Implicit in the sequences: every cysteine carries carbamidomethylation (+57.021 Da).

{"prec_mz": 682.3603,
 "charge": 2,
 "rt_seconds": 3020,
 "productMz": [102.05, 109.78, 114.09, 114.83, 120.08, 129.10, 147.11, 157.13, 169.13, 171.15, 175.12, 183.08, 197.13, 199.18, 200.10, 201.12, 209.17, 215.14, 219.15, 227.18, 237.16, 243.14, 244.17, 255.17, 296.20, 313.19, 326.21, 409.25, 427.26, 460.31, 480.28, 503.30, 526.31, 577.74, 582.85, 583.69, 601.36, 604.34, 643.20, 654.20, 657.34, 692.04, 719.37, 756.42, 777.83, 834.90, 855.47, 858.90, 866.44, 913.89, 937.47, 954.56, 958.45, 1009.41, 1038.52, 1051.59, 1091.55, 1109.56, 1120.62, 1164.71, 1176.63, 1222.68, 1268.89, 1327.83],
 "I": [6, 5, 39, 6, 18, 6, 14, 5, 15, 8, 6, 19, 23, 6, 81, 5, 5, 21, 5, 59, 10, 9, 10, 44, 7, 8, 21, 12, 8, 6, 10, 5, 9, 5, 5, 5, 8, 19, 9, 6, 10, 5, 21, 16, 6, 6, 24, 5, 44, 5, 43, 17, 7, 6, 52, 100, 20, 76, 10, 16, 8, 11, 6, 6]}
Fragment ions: {"1109.56": "y11", "227.18": "a2", "1038.52": "y10", "866.44": "y8", "255.17": "b2", "937.47": "y9", "114.09": "a1", "197.13": "internal TL-H2O", "326.21": "b3", "215.14": "internal TL", "719.37": "y7", "1091.55": "y11-H2O", "604.34": "y6", "120.08": "F immonium", "409.25": "b4-H2O", "237.16": "b2-H2O", "480.28": "b5-H2O", "427.26": "b4", "175.12": "y1", "503.30": "y5"}
ID: [+42.0106]-VLATAFDTTLGGR
Match confidence: 99%
Explained intensity: 51% | Taxon: Homo sapiens | Measured neutral mass: 1362.706 Da | Order not shown by the fragments: V1-L2, T9-G12

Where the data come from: The sample comes from Homo sapiens. Enzyme used for proteolysis: trypsin. Fragmentation type: HCD.